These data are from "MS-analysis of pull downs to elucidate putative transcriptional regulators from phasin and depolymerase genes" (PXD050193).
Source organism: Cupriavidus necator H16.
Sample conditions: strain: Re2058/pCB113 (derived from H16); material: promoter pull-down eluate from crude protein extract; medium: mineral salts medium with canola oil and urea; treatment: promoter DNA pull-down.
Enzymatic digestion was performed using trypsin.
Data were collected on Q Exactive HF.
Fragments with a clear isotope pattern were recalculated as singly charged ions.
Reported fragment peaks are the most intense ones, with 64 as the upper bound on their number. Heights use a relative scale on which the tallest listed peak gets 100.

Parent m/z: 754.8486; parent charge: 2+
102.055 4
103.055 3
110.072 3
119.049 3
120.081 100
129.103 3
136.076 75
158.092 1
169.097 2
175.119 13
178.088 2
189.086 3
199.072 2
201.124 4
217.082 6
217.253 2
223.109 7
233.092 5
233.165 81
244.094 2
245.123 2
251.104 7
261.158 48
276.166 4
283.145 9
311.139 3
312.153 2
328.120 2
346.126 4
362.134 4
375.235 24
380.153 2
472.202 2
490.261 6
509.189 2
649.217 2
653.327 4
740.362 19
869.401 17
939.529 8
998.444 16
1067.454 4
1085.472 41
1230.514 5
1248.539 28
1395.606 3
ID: LFYSEESYDLSR (prob. 0.99)
Mods: none
Backbone bonds with an ion: 10 of 11
Species: Cupriavidus necator
Labelled peaks: 102.06 imm. E; 120.08 imm. F; 136.08 imm. Y; 158.09 y1-NH3; 175.12 y1; 189.09 internal SE-CO; 199.07 internal SE-H2O; 201.12 internal LS; 217.08 internal SE; 223.11 internal YS-CO; 233.09 internal YS-H2O; 233.17 a2; 245.12 y2-NH3; 251.10 internal YS; 261.16 b2; 283.15 internal FY-CO; 311.14 internal FY; 346.13 internal SEE; 375.24 y3; 490.26 y4; 509.19 internal YSEE; 653.33 y5; 740.36 y6; 869.40 y7; 998.44 y8; 1067.45 y9-H2O; 1085.47 y9; 1230.51 y10-H2O; 1248.54 y10; 1395.61 y11